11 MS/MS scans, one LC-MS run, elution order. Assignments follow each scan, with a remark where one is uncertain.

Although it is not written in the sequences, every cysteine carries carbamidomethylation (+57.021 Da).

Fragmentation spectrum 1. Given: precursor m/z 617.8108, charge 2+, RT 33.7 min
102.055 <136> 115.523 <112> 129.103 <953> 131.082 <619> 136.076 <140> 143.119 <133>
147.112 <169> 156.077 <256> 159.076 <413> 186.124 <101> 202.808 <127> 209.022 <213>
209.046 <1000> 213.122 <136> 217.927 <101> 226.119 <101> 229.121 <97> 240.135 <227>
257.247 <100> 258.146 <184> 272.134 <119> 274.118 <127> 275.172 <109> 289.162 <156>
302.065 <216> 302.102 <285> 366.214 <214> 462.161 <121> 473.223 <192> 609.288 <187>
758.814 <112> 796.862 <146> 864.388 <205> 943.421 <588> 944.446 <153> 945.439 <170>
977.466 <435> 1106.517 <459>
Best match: KELNNAFENR 0.90
Bonds covered: 4 of 9; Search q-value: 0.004; Measured neutral mass: 1233.607 Da; Order not shown by the fragments: N4-E8, N9-R10
Peak assignments: 1106.52 (y9), 977.47 (y8), 240.14 (b2-18), 864.39 (y7), 609.29 (parent-17(2+)), 258.15 (b2), 289.16 (y2), 102.06 (imm(E)), 272.13 (y2-17)

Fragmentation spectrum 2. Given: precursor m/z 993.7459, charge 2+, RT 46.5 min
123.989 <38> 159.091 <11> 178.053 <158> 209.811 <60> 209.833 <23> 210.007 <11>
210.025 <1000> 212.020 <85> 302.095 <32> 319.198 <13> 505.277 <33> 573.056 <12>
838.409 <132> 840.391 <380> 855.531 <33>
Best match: no confident match
Measured neutral mass: 1985.477 Da

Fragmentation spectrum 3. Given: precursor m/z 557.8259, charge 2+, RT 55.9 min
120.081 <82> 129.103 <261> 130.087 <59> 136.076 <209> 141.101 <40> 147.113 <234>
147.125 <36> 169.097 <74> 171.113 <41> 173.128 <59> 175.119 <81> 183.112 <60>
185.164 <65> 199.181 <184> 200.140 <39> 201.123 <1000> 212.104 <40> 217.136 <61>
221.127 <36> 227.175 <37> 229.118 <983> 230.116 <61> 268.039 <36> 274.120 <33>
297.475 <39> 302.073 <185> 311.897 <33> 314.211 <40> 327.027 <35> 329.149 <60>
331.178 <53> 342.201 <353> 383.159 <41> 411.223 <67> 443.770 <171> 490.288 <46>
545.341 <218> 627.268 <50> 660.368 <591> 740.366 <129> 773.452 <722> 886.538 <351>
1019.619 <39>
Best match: DLLLDGNKVK 0.90
Bonds covered: 5 of 9; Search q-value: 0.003; Measured neutral mass: 1113.637 Da; Order not shown by the fragments: D1-L2, G6-V9
Peak assignments: 201.12 (a2), 229.12 (b2), 773.45 (y7), 660.37 (y6), 342.20 (b3), 886.54 (y8), 129.10 (y1-18), 147.11 (y1), 545.34 (y5), 199.18 (internal LL-28), 443.77 (y8(2+)), 130.09 (y1-17), 314.21 (a3), 227.18 (internal LL)

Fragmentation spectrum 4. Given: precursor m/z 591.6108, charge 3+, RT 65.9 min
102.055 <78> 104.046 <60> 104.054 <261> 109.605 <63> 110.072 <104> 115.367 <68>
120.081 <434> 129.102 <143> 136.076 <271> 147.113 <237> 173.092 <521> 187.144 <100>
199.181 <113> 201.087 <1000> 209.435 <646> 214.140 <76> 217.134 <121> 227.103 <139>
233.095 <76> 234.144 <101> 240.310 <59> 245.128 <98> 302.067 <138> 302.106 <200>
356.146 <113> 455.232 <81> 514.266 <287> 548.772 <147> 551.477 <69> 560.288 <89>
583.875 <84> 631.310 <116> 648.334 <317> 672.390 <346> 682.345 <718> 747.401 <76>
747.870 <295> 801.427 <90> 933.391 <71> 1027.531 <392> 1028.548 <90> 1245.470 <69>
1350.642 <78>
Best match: no peptide assigned
Measured neutral mass: 1771.811 Da

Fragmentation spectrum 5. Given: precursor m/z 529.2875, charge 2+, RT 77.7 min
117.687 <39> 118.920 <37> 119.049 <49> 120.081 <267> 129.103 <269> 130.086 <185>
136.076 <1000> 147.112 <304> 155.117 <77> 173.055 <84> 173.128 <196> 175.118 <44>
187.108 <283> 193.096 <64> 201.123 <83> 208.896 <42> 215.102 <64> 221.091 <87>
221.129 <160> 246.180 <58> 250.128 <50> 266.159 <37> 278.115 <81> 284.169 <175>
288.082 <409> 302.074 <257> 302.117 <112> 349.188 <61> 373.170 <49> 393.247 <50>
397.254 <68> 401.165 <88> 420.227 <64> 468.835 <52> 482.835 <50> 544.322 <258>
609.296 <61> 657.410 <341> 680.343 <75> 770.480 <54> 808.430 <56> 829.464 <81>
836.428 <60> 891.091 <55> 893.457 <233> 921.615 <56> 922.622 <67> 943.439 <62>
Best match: no peptide assigned
Measured neutral mass: 1056.560 Da

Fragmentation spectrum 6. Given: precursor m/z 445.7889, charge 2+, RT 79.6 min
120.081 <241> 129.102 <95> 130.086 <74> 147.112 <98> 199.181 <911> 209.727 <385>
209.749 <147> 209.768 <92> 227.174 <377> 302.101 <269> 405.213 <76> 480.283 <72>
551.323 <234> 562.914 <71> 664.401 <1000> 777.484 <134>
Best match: LLLAYGIK 0.95
Bonds covered: 5 of 7; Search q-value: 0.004; Measured neutral mass: 889.563 Da; Order not shown by the fragments: Y5-I7
Peak assignments: 664.40 (y6), 199.18 (a2), 227.17 (b2), 551.32 (y5), 777.48 (y7), 147.11 (y1), 129.10 (y1-18), 405.21 (internal LAYG), 130.09 (y1-17), 480.28 (y4)

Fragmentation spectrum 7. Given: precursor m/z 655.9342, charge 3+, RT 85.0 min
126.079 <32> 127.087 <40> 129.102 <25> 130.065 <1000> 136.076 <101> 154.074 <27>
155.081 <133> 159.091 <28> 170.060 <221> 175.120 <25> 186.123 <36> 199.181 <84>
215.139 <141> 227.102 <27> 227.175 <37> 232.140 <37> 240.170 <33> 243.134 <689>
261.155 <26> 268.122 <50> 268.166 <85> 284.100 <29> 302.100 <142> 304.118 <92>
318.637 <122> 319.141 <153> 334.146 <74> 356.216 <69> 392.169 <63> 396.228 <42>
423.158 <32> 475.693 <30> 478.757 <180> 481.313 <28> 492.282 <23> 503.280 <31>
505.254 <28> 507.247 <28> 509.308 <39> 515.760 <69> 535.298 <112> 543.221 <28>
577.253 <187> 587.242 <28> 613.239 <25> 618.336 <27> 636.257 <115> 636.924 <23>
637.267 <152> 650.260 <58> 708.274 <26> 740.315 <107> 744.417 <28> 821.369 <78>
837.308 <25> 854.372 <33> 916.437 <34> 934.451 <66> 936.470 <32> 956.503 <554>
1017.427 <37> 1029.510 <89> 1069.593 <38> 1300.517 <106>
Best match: unassigned
Measured neutral mass: 1964.781 Da

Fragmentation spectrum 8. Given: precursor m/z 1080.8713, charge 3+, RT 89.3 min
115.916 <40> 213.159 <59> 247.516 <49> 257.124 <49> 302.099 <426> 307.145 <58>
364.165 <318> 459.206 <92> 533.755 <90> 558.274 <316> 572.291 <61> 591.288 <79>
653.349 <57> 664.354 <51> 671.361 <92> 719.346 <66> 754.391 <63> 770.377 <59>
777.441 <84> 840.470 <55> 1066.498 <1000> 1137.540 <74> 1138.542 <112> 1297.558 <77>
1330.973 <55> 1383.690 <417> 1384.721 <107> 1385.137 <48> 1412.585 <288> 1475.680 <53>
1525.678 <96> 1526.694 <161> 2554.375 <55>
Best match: unknown
Measured neutral mass: 3239.592 Da

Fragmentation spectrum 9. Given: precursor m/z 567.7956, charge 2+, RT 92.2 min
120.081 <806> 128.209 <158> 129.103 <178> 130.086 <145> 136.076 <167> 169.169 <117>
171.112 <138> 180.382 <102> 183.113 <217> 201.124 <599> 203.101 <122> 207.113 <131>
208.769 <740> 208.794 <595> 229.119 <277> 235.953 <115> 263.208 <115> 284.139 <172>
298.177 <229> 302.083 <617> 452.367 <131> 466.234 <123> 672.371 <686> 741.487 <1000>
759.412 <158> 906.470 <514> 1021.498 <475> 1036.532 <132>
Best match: IDFSPWIEK 0.95
Bonds covered: 3 of 8; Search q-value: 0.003; Measured neutral mass: 1133.577 Da; Order not shown by the fragments: F3-S4, P5-K9
Peak assignments: 120.08 (imm(F)), 672.37 (y5), 201.12 (a2), 906.47 (y7), 1021.50 (y8), 229.12 (b2), 129.10 (y1-18), 284.14 (internal PW), 130.09 (y1-17)

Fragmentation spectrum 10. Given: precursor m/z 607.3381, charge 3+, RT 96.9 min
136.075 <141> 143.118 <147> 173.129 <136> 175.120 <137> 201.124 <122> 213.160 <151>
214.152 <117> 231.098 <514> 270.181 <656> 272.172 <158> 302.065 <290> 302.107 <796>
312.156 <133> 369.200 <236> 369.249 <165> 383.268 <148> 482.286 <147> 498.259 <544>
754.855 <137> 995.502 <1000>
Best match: LGVLVTELPDGMIIHGR 0.90
Bonds covered: 6 of 16; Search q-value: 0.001; Measured neutral mass: 1818.992 Da; Order not shown by the fragments: L1-V3, V5-L8, P9-I13, H15-G16
Peak assignments: 995.50 (y9), 270.18 (b3), 498.26 (y9(2+)), 231.10 (internal TE), 369.20 (y3), 369.25 (internal GVLV), 213.16 (internal VL), 383.27 (b4), 482.29 (y4), 143.12 (a2), 175.12 (y1), 173.13 (internal VT-28), 201.12 (internal VT)

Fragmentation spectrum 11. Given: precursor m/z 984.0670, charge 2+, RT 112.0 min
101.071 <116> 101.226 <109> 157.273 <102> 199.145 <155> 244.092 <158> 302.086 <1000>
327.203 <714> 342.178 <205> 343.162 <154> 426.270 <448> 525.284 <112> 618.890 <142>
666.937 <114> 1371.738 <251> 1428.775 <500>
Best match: VVQVIGPVIDVQFPLSEK 0.90
Bonds covered: 5 of 17; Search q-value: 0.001; Measured neutral mass: 1966.119 Da; Order not shown by the fragments: P7-K18
Peak assignments: 327.20 (b3), 1428.78 (y13), 426.27 (b4), 1371.74 (y12), 199.15 (b2), 343.16 (internal DVQ), 101.07 (imm(Q))

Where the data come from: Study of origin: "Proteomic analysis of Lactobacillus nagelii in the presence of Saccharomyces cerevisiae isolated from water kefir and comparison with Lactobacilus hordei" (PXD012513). Recorded for this sample: organism: Liquorilactobacillus hordei; strain: TMW 1.1822; material: whole culture cells; treatment: none (single culture); time: 10 hour; medium: water kefir medium. Peptides were generated by digestion with trypsin. The instrument in this experiment was Q Exactive HF; ions were fragmented by HCD.